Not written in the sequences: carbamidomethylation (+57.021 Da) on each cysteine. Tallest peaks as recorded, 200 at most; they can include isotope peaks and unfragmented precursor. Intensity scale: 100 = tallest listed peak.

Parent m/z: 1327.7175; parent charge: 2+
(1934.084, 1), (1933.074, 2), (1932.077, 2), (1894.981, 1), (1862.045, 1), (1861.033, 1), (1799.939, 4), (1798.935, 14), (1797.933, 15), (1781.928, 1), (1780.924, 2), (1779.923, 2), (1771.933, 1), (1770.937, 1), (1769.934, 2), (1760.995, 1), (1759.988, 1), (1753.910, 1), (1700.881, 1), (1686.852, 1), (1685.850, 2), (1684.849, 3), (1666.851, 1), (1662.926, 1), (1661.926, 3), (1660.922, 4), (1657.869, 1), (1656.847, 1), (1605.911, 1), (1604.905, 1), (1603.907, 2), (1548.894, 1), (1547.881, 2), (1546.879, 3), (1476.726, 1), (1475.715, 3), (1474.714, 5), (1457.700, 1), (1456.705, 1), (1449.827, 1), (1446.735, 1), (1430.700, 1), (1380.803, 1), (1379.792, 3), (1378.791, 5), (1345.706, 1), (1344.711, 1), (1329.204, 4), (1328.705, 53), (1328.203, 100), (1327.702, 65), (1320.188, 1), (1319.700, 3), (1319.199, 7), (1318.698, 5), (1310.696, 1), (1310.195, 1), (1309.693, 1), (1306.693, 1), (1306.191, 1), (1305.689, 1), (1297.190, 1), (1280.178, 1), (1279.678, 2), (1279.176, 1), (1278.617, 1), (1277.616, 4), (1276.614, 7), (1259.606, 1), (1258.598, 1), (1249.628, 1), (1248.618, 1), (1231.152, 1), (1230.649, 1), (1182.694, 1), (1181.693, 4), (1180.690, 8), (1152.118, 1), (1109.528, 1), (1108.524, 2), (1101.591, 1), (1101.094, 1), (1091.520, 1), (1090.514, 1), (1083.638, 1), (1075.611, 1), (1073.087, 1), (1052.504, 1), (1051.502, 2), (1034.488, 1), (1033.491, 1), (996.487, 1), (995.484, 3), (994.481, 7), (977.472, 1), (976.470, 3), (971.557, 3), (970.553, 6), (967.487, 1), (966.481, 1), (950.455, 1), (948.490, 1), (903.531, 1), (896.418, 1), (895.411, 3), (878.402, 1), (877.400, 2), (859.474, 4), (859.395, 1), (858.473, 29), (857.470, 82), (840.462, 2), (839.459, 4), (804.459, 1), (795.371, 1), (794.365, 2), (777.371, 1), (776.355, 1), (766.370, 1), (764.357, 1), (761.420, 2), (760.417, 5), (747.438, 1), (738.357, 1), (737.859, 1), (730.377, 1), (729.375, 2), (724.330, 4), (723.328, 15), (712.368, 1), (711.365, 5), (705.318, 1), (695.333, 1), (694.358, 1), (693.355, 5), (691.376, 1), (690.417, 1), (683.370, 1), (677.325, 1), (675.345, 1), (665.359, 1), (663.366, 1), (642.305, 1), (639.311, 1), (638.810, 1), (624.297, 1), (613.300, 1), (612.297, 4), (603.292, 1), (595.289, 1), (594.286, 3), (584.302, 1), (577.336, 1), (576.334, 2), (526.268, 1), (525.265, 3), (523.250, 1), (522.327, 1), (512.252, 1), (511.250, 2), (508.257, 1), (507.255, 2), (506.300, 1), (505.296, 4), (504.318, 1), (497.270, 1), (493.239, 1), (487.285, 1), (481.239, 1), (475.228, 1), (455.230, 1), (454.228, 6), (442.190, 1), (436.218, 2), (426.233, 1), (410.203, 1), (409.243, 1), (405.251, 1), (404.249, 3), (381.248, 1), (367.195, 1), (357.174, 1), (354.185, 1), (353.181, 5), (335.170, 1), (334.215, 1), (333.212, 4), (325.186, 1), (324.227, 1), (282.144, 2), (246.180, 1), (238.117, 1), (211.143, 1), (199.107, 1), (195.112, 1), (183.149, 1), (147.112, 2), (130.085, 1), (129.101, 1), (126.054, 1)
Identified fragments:
* 147.11 = y1
* 246.18 = y2
* 333.21 = y3
* 404.25 = y4
* 505.30 = y5
* 576.33 = y6
* 663.37 = y7
* 760.42 = y8
* 857.47 = y9
* 970.55 = y10
* 1083.64 = y11
* 1180.69 = y12
* 1378.79 = y14
* 1449.83 = y15
* 1546.88 = y16
* 1603.91 = y17
* 1660.92 = y18
* 1759.99 = y19
* 1861.03 = y20
* 1932.08 = y21
* 1101.09 = y24^2
* 1230.65 = y27^2
* 1279.18 = y28^2
* 195.11 = b2
* 282.14 = b3
* 353.18 = b4
* 454.23 = b5
* 511.25 = b6
* 723.33 = b8
* 794.37 = b9
* 895.41 = b10
* 994.48 = b11
* 1051.50 = b12
* 1108.52 = b13
* 1276.61 = b15
* 1474.71 = b17
* 1684.85 = b19
* 1797.93 = b20
* 1894.98 = b21
* 129.10 = y1-H2O
* 130.09 = y1-NH3
* 487.29 = y5-H2O
* 839.46 = y9-H2O
* 335.17 = b4-H2O
* 436.22 = b5-H2O
* 493.24 = b6-H2O
* 705.32 = b8-H2O
* 776.36 = b9-H2O
* 877.40 = b10-H2O
* 976.47 = b11-H2O
* 1033.49 = b12-H2O
* 1090.51 = b13-H2O
* 1258.60 = b15-H2O
* 1456.71 = b17-H2O
* 1666.85 = b19-H2O
* 1779.92 = b20-H2O
* 325.19 = a4
* 426.23 = a5
* 695.33 = a8
* 766.37 = a9
* 966.48 = a11
* 1248.62 = a15
* 1656.85 = a19
* 1769.93 = a20
* 1318.70 = parent-H2O^2
* 1327.70 = parent^2
* 183.15 = internal-PL-CO
* 199.11 = internal-PT
* 211.14 = internal-PL
* 324.23 = internal-PLL
* 357.17 = internal-PSAT
* 367.20 = internal-PAPT
* 409.24 = internal-PTPL
* 522.33 = internal-PTPLL
* 525.27 = internal-PPSATA
* 577.34 = internal-PAPTPL
* 334.22 = y3+i
* 354.19 = b4+i
* 405.25 = y4+i
* 455.23 = b5+i
* 506.30 = y5+i
* 512.25 = b6+i
* 526.27 = internal-PPSATA+i
* 724.33 = b8+i
* 761.42 = y8+i
* 795.37 = b9+i
* 840.46 = y9-H2O+i
* 858.47 = y9+i
* 859.47 = y9+2i
* 878.40 = b10-H2O+i
* 896.42 = b10+i
* 967.49 = a11+i
* 971.56 = y10+i
* 977.47 = b11-H2O+i
* 995.48 = b11+i
* 996.49 = b11+2i
* 1034.49 = b12-H2O+i
* 1052.50 = b12+i
* 1091.52 = b13-H2O+i
* 1101.59 = y24^2+i
* 1109.53 = b13+i
* 1181.69 = y12+i
* 1182.69 = y12+2i
* 1231.15 = y27^2+i
* 1249.63 = a15+i
* 1259.61 = b15-H2O+i
* 1277.62 = b15+i
* 1278.62 = b15+2i
* 1279.68 = y28^2+i
* 1280.18 = y28^2+2i
* 1319.20 = parent-H2O^2+i
* 1319.70 = parent-H2O^2+2i
* 1328.20 = parent^2+i
* 1328.71 = parent^2+2i
* 1329.20 = parent^2+3i
* 1379.79 = y14+i
* 1380.80 = y14+2i
* 1457.70 = b17-H2O+i
* 1475.72 = b17+i
* 1476.73 = b17+2i
* 1547.88 = y16+i
* 1548.89 = y16+2i
* 1604.91 = y17+i
* 1605.91 = y17+2i
* 1661.93 = y18+i
* 1662.93 = y18+2i
* 1685.85 = b19+i
* 1686.85 = b19+2i
* 1761.00 = y19+i
* 1770.94 = a20+i
* 1771.93 = a20+2i
* 1780.92 = b20-H2O+i
* 1781.93 = b20-H2O+2i
* 1798.94 = b20+i
* 1799.94 = b20+2i
* 1862.05 = y20+i
* 1933.07 = y21+i
* 1934.08 = y21+2i
Matches:
1) PPSATGPDATVGGPAPTPLLPPSATASVK - 0.90
Mass error: +9.1 ppm; Protein: KH domain-containing, RNA-binding, signal transduction-associated protein 1 (KHDRBS1, Q07666); Location: 68-96; Precursor neutral mass: 2653.420 Da; Order not fixed by the main ion series: P7-D8, P16-T17

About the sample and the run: Organism of origin: Homo sapiens. Recorded for this sample: method: strong cation exchange fractionation; extract: strong cation exchange peptide fraction; fraction: SCX fraction 3. Fragmentation used: HCD.